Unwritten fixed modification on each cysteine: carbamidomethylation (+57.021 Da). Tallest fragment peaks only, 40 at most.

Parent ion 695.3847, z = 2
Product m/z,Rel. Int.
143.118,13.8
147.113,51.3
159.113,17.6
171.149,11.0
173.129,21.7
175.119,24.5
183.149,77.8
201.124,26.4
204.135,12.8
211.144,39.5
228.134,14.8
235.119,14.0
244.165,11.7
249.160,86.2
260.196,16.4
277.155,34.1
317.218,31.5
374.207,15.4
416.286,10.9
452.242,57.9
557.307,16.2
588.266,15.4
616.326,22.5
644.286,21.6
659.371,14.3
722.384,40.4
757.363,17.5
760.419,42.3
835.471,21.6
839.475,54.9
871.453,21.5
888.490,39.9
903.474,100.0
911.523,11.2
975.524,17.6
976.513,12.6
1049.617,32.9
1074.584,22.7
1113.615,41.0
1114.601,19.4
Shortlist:
1) IYPLPHM(ox)YVIK 0.99
Modifications: oxidation on M7
Precursor error: +1.6 ppm
Explained intensity: 45%
Bond coverage: 5 of 10
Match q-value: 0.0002
Precursor neutral mass: 1388.755 Da
Identified fragments: 147.11 y1, 249.16 a2, 260.20 y2, 277.16 b2, 374.21 b3, 452.24 y7++, 557.31 y9++, 644.29 internal-PHM(ox)YV, 839.48 y7-CH4SO, 903.47 y7, 1049.62 y9-CH4SO, 1113.62 y9

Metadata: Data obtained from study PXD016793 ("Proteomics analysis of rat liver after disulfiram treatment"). The sample analysed here came from Rattus norvegicus. The sample: strain: Sprague-Dawley; material: liver; treatment: disulfiram; dose: 100 mg/kg body weight; medium: standard diet; time: 12 weeks. Peptides were produced with trypsin as the protease. Mass spectrometer: Q Exactive. Fragmentation method: HCD.